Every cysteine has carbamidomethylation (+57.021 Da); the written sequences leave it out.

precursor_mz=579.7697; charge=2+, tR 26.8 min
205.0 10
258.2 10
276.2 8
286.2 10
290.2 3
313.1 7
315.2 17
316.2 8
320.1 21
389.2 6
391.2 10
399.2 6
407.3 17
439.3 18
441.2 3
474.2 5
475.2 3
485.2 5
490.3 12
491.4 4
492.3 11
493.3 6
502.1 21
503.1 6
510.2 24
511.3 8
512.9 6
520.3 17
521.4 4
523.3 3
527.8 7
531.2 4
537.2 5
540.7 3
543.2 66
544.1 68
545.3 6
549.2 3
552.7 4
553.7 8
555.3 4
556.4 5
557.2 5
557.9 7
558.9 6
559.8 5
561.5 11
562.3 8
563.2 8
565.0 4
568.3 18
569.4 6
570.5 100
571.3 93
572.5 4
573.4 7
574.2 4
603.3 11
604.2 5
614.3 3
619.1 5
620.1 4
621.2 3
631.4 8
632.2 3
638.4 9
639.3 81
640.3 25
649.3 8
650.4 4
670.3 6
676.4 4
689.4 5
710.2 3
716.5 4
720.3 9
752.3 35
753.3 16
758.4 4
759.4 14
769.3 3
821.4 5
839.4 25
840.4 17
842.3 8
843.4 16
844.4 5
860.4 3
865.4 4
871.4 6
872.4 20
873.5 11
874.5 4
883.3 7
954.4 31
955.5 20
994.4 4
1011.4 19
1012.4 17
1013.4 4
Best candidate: FGDSIEAYEK
Conf.: 0.99
Chemical formula: C52H75N11O19 | Theoretical neutral mass: 1157.5241 Da | Precursor error: +0.7 ppm | Intensity explained: 47% | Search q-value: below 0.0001 | Organism: Eubacterium limosum | Precursor neutral mass: 1157.525 Da
What each peak is: y(2) = 276.2, y(3) = 439.3, y(4) = 510.2, y(5) = 639.3, y(6) = 752.3, y(7) = 839.4, y(8) = 954.4, y(9) = 1011.4, b(2) = 205.0, b(3) = 320.1, b(4) = 407.3, b(5) = 520.3, b(6) = 649.3, b(7) = 720.3, b(8) = 883.3, y(2)-H2O = 258.2, y(7)-H2O = 821.4, b(4)-H2O = 389.2, b(5)-H2O = 502.1, b(6)-H2O = 631.4, b(8)-H2O = 865.4, y(4)-H2O or a(5) = 492.3, precursor-H2O++ = 570.5, b(5)-H2O iso1 = 503.1, y(4) iso1 = 511.3, b(5) iso1 = 521.4, b(6)-H2O iso1 = 632.2, y(5) iso1 = 640.3, b(6) iso1 = 650.4, y(6) iso1 = 753.3, y(7) iso1 = 840.4, y(8) iso1 = 955.5

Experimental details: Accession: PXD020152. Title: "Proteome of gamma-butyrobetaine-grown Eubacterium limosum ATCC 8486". Organism: Eubacterium limosum. Sample conditions: strain: ATCC 8486; genome: CP019962.1; material: cells; treatment: gamma-butyrobetaine as growth substrate; dose: 50 mM; medium: defined anaerobic low salt medium. Proteolysis: trypsin. Data were collected on Orbitrap Fusion. Expect fragment mass errors of up to 0.5 m/z.